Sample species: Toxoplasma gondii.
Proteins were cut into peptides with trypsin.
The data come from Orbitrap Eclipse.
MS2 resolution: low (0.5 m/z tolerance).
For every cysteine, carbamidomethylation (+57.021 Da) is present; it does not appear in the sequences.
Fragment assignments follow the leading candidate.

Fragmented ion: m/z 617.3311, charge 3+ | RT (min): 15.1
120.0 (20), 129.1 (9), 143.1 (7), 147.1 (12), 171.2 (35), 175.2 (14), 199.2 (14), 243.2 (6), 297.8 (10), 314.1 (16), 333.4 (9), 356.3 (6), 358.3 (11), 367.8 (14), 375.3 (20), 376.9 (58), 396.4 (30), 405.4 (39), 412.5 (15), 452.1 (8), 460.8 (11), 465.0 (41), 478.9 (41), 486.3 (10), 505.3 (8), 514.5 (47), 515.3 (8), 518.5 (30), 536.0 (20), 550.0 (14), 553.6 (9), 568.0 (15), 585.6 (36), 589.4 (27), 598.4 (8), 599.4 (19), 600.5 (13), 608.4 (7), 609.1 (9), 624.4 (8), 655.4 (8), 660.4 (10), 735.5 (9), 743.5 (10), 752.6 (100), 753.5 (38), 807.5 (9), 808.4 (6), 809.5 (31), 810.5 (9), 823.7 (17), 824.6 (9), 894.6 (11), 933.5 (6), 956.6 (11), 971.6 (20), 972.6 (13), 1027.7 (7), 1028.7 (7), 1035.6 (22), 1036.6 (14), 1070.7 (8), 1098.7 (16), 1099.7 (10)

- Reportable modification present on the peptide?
  Negative.

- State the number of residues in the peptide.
  It contains 19 residues.

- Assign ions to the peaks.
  {"147.1": "y1", "752.6": "y7", "823.7": "y8", "894.6": "y9", "743.5": "y16++", "297.8": "b6++", "333.4": "b7++", "809.5": "b9", "405.4": "b9++", "956.6": "b10", "478.9": "b10++", "1027.7": "b11", "514.5": "b11++", "589.4": "b13-H2O++", "1070.7": "a12", "376.9": "b8++ or y7++", "550.0": "y11++ or b12++", "735.5": "b8-NH3 or y7-NH3", "1098.7": "y11 or b12", "810.5": "b9 isotope", "824.6": "y8 isotope"}

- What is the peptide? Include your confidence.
  RAHGTAASGFAAPGPRPTK
Estimated confidence: high
Competing matches: n/a